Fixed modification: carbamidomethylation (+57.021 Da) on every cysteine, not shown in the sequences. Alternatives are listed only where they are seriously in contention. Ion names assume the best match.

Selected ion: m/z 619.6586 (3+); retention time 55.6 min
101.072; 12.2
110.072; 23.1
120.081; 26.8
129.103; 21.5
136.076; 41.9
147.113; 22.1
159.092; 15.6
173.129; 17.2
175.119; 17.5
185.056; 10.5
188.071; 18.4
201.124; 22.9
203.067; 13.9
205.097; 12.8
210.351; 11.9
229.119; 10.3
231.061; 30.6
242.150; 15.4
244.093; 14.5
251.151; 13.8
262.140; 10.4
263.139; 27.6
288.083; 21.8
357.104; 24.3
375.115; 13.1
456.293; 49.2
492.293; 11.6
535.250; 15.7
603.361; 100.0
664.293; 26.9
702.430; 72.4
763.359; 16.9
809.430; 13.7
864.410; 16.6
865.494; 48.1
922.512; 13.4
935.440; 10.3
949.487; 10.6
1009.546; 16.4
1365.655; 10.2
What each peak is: y1 +K (147.113), y2 +D (262.140), y4 +SW (535.250), y5 +E (664.293), y6 +V (763.359), y7 +T (864.410), y8 +A (935.440), y12 (1365.655), b2 +IQ (242.150), b4 +LH (492.293), b7 +PYG (809.430), b8 +L (922.512), y1-H2O (129.103), immonium Q (101.072), immonium H (110.072), immonium Y (136.076), immonium W (159.092)
Top hit: IQLHPYGLATVESWDK [99%]
Modifications: none
Error: +3.8 ppm
Intensity explained: 33%
Cleavages seen: 10 of 15
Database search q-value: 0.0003

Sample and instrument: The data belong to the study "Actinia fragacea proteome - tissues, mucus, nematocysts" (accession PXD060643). The sample was obtained from Actinia fragacea. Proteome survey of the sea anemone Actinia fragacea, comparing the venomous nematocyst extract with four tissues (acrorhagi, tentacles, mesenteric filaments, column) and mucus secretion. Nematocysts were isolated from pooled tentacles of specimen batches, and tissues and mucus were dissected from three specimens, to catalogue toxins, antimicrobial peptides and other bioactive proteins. Sample conditions: extract: SDT buffer protein extract, trypsin digest. Enzyme: trypsin. Fragmentation was carried out by HCD, with Q Exactive HF as the instrument.